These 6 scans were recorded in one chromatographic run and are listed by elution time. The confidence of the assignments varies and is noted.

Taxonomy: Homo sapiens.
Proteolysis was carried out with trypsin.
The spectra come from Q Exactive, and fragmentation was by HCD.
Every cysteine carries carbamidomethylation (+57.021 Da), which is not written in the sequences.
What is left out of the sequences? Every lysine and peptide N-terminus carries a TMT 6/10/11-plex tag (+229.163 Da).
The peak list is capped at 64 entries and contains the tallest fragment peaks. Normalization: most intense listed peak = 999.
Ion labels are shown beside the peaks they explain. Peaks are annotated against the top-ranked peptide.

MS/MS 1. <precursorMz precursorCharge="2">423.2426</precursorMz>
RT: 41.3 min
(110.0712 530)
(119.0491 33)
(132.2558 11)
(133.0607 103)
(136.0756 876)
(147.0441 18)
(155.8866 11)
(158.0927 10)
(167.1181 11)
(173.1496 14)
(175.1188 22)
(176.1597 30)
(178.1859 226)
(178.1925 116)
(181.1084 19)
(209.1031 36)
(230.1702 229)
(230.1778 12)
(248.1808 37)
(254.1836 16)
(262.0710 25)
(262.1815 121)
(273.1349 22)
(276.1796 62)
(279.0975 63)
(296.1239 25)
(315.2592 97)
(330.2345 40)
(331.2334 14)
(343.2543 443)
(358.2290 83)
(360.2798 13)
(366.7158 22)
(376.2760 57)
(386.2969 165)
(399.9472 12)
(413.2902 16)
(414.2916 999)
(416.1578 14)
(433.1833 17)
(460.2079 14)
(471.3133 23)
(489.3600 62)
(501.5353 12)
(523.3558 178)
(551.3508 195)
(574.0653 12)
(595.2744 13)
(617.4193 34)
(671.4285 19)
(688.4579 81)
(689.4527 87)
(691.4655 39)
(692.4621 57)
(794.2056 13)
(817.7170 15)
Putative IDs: none found
Observed mass: 844.471 Da

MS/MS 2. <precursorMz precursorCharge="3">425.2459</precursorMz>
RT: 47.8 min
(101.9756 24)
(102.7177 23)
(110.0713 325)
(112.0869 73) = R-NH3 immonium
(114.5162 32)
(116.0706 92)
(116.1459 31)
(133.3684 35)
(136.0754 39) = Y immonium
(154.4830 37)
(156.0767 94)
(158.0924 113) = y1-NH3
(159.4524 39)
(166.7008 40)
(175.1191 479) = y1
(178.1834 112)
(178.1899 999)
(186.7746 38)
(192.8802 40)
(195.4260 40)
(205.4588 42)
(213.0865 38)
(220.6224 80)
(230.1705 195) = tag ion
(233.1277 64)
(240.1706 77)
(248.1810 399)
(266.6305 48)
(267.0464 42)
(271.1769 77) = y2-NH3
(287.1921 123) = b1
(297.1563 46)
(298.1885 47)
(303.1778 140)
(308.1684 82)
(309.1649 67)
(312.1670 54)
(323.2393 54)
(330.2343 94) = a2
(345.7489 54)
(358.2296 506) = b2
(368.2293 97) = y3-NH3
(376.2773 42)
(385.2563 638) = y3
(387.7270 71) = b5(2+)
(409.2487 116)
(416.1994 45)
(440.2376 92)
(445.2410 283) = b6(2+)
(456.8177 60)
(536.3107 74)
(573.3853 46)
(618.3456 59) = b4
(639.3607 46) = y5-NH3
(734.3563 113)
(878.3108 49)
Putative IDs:
1) GAPYRDPLR [highly likely]
Precursor error: +1.3 ppm
Organism: Homo sapiens
Observed mass: 1272.716 Da
Order taken from the database: P3-Y4, P7-L8

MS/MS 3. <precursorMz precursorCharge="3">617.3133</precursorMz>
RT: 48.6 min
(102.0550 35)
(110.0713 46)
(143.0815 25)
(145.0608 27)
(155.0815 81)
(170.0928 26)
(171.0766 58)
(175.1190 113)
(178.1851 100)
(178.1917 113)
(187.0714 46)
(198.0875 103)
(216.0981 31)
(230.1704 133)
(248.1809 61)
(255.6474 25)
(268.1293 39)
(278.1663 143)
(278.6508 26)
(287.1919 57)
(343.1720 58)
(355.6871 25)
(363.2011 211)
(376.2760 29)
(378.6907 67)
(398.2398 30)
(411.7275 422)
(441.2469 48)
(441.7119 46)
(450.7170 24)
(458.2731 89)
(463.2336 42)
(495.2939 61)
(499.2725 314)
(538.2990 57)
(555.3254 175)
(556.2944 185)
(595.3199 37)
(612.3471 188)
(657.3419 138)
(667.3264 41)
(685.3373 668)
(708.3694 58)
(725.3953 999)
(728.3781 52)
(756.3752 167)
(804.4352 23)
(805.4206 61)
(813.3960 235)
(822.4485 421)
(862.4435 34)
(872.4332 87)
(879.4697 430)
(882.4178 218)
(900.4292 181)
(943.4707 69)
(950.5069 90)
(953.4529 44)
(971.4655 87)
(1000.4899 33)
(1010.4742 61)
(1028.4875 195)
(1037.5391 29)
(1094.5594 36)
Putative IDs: unassigned
Observed mass: 1848.918 Da

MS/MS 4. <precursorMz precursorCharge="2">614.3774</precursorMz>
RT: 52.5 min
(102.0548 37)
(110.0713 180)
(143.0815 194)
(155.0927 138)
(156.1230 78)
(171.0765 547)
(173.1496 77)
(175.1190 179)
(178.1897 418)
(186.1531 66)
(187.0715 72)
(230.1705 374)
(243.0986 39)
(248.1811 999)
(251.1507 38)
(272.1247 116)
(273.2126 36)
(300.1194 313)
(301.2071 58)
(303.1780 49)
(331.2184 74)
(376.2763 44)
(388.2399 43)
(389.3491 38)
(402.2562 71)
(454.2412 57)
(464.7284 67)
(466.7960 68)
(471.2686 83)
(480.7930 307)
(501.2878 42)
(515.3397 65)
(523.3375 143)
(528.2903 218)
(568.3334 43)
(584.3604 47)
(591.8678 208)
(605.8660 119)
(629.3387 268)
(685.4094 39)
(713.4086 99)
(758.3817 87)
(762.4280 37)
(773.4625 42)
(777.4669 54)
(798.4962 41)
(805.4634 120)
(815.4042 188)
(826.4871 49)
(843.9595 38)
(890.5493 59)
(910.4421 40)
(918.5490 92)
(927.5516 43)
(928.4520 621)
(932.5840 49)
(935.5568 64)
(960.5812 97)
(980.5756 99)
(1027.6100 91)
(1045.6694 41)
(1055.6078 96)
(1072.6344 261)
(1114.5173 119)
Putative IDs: none found
Observed mass: 1226.740 Da

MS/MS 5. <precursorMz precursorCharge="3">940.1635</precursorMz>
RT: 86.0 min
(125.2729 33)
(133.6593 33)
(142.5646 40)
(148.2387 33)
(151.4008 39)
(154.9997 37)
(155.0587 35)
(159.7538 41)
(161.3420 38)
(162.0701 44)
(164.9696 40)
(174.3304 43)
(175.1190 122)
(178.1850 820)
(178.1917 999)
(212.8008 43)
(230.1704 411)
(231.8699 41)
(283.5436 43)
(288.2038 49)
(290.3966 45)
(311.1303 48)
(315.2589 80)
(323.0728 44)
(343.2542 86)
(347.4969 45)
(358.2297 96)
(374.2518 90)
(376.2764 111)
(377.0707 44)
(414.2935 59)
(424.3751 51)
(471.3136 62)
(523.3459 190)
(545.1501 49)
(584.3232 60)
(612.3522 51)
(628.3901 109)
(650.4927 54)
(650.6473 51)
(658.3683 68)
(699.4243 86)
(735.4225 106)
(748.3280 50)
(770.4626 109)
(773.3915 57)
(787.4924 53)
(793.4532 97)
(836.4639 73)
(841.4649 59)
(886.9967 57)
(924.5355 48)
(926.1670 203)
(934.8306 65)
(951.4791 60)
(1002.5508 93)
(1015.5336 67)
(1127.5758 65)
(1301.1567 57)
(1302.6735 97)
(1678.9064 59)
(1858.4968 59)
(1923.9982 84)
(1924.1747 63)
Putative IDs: no reliable match
Observed mass: 2817.469 Da

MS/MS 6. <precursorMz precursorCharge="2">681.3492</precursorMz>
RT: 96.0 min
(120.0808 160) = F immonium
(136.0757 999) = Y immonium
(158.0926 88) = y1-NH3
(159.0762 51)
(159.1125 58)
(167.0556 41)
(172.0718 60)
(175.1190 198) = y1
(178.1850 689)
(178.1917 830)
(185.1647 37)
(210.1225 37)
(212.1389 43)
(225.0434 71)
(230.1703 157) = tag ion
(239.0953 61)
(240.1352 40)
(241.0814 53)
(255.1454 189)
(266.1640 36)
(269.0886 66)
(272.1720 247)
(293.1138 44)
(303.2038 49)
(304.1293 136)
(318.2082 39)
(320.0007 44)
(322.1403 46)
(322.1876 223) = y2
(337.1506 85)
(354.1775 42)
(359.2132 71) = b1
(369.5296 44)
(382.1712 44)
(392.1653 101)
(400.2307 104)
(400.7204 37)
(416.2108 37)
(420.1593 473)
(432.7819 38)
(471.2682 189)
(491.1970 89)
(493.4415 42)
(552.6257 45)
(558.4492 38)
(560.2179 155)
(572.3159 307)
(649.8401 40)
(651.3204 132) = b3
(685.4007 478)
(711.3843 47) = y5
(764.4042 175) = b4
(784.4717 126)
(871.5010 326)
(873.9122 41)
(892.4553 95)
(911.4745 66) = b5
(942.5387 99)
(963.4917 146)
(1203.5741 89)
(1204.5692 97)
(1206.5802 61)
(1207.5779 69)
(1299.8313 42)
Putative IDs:
1) EYELFEFR [more likely than not]
Observed mass: 1360.684 Da